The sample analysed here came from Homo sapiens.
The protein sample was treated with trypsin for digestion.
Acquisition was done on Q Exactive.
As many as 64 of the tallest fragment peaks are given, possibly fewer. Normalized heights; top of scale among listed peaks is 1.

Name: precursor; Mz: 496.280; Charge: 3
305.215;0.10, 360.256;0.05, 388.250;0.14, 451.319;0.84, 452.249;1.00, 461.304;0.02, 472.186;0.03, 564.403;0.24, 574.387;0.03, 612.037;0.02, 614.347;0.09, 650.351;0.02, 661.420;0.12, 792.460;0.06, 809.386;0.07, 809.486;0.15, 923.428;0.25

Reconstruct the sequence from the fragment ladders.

A precursor at m/z 496.280 with charge 3+ means a neutral mass of 1485.818 Da.

With water plus a proton (19.018) as the starting point, the y ladder from the C-terminus reads:
y1 451.319: +432.301 = K(+304.21)
y2 564.403: +113.084 = L/I
y4 809.486: +245.083 = possibly M + N (order not shown)
Between the last y ion and the whole peptide (MH+): 677.34 = an unread stretch

The b-ion series, read from the N-terminus, with a start of 1.007 (one proton):
b1 452.249: +451.242 = M(+15.99) with the terminal +304.21
b 809.386: +357.137 = an unread stretch
b 923.428: +114.042 = N
From the last b ion to the whole peptide (MH+, less water): 545.39 = possibly K(+304.21) + L/I (order not shown)

The complement of y 809.486 lies 226.10 from b 452.249: possibly E + P (order not shown)
The complement of y 809.486 lies 131.04 from b 809.386: M

Together the steps give (+304.21)-M(+15.99)[226.10 Da]MNLK(+304.21), with each open stretch written as its mass. Read L as L or I.

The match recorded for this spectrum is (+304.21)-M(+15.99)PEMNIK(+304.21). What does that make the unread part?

PE weighs 226.095, for the gap of 226.10.
The peptide's calculated mass is 1485.818 Da.

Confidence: high, 99%
Fragment assignments:
* 452.249 = b1
* 451.319 = y1
* 923.428 = b5
* 564.403 = y2
* 809.486 = y4
* 661.420 = y3-NH3
* 305.215 = tag ion
* 614.347 = b3-CH4SO
* 809.386 = b4
* 792.460 = y4-NH3
* 472.186 = int. PEMN
* 650.351 = a3